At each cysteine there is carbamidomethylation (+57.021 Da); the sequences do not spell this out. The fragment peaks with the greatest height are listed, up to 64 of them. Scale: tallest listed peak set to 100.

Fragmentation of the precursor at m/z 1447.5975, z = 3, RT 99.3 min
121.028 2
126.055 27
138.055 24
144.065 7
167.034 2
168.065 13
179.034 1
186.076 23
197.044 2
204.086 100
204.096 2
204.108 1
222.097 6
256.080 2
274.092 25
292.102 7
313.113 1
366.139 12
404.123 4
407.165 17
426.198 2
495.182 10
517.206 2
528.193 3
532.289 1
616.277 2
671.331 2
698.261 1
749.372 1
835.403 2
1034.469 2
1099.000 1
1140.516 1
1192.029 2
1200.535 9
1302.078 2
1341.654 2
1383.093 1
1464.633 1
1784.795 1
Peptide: DQCIVDDITYNVNDTFHK, glycosylated (about 2143 Da of glycan, composition uncertain), taking the precursor as the M+1 isotope peak
Confidence: 90%
Fragment matches:
| m/z | ion |
|---|---|
| 138.055 | oxonium HexNAc fragment |
| 144.065 | oxonium HexNAc fragment |
| 168.065 | oxonium HexNAc-2H2O |
| 186.076 | oxonium HexNAc-H2O |
| 204.086 | oxonium HexNAc |
| 366.139 | oxonium HexHexNAc |
| 404.123 | b3 |
| 517.206 | b4 |
| 528.193 | oxonium Hex2HexNAc |
| 532.289 | y4 |
| 616.277 | b5 |
| 1099.000 | Y0++ |
| 1200.535 | Y1++ |
| 1302.078 | Y2++ |
| 1383.093 | Y3++ |

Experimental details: Taxon: Homo sapiens. The sample: material: intervertebral disc; extract: 4M guanidine hydrochloride extract, tryptic peptides; fraction: high pH reversed-phase fraction 2. Protein digestion was performed with trypsin. How were the spectra acquired? On Orbitrap Fusion Lumos, using HCD.